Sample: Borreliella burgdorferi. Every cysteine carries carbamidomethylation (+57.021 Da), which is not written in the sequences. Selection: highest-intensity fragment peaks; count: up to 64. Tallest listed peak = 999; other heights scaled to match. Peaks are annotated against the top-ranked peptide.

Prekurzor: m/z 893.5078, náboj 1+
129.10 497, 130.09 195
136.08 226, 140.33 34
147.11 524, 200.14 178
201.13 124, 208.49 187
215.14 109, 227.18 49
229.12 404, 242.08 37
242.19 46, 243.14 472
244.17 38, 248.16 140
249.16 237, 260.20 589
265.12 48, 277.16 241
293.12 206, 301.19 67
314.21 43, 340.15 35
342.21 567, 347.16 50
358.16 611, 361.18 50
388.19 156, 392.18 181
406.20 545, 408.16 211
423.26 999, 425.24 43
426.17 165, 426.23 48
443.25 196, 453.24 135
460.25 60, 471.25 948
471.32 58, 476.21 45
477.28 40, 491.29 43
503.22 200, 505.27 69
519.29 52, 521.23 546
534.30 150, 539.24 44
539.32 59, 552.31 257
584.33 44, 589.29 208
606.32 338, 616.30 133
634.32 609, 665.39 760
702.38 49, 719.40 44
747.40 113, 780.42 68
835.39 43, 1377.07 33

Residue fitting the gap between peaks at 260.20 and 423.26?
A difference of 163.06 is observed; it matches tyrosine (Y), residue mass 163.06.

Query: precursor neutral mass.
It comes to 892.501 Da, via (m/z − 1.00728) × 1.

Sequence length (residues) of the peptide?
A total of 7 residues.

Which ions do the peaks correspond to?
y(1) = 147.11 | y(2) = 260.20 | y(3) = 423.26 | y(4) = 552.31 | y(5) = 665.39 | y(6) = 780.42 | b(2) = 229.12 | b(3) = 342.21 | b(4) = 471.25 | b(5) = 634.32 | b(6) = 747.40 | y(1)-H2O = 129.10 | y(2)-H2O = 242.19 | y(4)-H2O = 534.30 | b(4)-H2O = 453.24 | b(5)-H2O = 616.30 | a(2) = 201.13 | a(3) = 314.21 | a(4) = 443.25 | a(5) = 606.32 | a(6) = 719.40 | internal-IE-CO = 215.14 | internal-IE = 243.14 | internal-YL-CO = 249.16 | internal-EY-CO = 265.12 | internal-YL = 277.16 | internal-EY = 293.12 | internal-N[+0.9840]IE-H2O = 340.15 | internal-N[+0.9840]IE = 358.16 | internal-IEY-H2O = 388.19 | internal-IEY = 406.20 | internal-IEYL = 519.29 | internal-N[+0.9840]IEY = 521.23 | immonium Y = 136.08

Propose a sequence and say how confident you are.
LN[+0.9840]IEYLK
Certainty: 99%

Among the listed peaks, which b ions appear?
b2, b3, b4, b5 and b6.

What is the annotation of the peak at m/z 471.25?
The ion observed at m/z 471.25 is b(4). It represents the first 4 residues (LNIE), charge 1+.

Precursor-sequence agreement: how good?
Theoretical m/z = 893.4979, thus error = +11.1 ppm.